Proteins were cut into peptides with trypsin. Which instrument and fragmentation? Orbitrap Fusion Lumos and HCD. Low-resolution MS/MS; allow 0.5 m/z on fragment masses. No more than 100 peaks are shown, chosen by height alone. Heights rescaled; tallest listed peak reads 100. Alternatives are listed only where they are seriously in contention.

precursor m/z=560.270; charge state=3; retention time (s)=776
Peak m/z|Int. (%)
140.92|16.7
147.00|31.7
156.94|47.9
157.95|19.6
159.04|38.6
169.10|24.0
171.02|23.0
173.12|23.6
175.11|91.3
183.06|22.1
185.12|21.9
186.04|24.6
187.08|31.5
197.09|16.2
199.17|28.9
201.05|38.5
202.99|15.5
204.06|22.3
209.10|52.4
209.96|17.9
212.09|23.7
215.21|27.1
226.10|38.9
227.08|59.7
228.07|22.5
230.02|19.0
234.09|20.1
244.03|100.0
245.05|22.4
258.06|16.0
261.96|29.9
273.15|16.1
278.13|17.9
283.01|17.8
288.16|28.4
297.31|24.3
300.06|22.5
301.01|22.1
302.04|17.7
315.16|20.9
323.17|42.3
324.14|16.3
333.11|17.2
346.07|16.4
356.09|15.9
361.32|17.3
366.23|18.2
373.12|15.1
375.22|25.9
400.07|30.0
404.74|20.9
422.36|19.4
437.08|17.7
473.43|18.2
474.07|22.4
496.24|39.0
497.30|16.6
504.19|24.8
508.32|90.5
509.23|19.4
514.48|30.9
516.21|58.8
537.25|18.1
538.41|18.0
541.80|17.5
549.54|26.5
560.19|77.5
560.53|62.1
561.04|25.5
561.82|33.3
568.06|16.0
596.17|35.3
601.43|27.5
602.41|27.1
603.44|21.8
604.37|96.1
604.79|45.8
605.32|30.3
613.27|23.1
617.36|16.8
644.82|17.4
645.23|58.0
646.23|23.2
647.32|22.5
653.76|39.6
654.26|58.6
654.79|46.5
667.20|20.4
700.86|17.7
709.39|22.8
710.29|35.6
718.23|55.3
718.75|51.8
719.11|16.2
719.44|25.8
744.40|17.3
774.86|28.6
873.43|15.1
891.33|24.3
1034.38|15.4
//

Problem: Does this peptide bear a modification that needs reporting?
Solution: No, there is none to report.

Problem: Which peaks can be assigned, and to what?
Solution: y1 175.11, y2 261.96, y3 361.32, y4 508.32, y5 645.23, y5++ 323.17, y10++ 604.37, y11++ 654.26, y12++ 718.23, b2 244.03, b3 373.12, b9 1034.38, b2-H2O 226.10, b3-NH3 356.09, b12++ or y12-H2O++ 709.39, y4 isotope 509.23, y5 isotope 646.23

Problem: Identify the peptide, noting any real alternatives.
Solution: DQEVAGRDYHFVSR
Conf.: firm, 99%
Close rivals: none

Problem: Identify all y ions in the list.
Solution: y1, y2, y3, y4, y5, y10, y11 and y12.

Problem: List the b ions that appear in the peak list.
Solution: b2, b3 and b9.